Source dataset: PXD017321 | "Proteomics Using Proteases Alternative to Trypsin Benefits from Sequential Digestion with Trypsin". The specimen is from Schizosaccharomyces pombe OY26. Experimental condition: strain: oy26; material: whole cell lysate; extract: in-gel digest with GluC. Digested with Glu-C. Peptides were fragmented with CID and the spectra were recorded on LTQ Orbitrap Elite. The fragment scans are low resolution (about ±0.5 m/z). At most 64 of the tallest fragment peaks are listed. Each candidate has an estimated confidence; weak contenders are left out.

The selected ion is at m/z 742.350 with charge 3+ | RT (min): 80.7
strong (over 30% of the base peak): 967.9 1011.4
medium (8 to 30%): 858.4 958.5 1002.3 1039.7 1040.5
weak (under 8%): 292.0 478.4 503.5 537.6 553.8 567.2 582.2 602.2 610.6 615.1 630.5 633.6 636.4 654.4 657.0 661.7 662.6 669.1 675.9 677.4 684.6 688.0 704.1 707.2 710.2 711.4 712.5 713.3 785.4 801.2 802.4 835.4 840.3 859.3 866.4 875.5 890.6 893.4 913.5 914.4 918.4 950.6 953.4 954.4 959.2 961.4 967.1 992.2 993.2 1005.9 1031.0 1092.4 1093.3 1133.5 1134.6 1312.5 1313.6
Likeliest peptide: LEDKSVLQGYSFGADHSVSGE 99%
PTMs: none | Calculated mass: 2224.0284 Da | Matched intensity: 70% | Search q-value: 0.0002 | Protein match: Multifunctional protein ura1 (ura1, Q09794) | Location: 63-83 | Organism: Schizosaccharomyces pombe | Measured neutral mass: 2224.028 Da | Residues the ladder does not order: L1-E2, D3-L7, G9-Y10, A14-S17
Ion assignments:
292.0 y3
610.6 b11++
657.0 y13++
785.4 b7
801.2 y8
802.4 y8 M+1
858.4 y9
859.3 y9 M+1
913.5 b8
918.4 b17++
958.5 b18-H2O++
967.9 b18++
992.2 y19++
1002.3 b19-H2O++ or b19-NH3++
1011.4 b19++
1039.7 b20++
1092.4 y11
1093.3 y11 M+1
1133.5 b10
1134.6 b10 M+1
1312.5 y13